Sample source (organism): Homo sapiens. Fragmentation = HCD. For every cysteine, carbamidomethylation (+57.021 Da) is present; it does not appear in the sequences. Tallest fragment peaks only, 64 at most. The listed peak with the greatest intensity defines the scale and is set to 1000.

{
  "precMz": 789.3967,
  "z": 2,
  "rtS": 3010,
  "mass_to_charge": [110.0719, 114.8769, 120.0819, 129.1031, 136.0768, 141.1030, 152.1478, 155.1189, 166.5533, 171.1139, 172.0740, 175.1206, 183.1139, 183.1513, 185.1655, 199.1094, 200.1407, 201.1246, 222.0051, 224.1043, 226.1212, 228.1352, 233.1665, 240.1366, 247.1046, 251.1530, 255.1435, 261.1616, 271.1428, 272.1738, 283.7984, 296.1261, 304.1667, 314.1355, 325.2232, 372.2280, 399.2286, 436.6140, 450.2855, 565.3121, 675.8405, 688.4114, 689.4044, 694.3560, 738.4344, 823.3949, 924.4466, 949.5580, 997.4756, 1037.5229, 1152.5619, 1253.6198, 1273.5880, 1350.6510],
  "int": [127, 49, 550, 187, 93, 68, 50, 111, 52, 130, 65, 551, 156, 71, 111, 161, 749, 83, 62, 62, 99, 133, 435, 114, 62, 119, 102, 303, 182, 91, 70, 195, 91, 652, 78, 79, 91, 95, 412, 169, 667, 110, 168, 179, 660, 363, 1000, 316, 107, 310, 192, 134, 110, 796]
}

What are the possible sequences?
NLPTDITEEDFKR
Estimated confidence: confident
Not ruled out: none

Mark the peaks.
| m/z | ion |
|---|---|
| 924.4466 | y7 |
| 1350.6510 | y11 |
| 200.1407 | a2 |
| 675.8405 | y11++ |
| 314.1355 | PTD internal |
| 175.1206 | y1 |
| 120.0819 | immonium F |
| 450.2855 | y3 |
| 823.3949 | y6 |
| 1037.5229 | y8 |
| 296.1261 | PTD-H2O internal |
| 1152.5619 | y9 |
| 694.3560 | y5 |
| 565.3121 | y4 |
| 199.1094 | PT internal |
| 1253.6198 | y10 |
| 228.1352 | b2 |
| 171.1139 | PT-CO internal |

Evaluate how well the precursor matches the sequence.
Since the calculated m/z is 789.3939, the error works out to +3.5 ppm.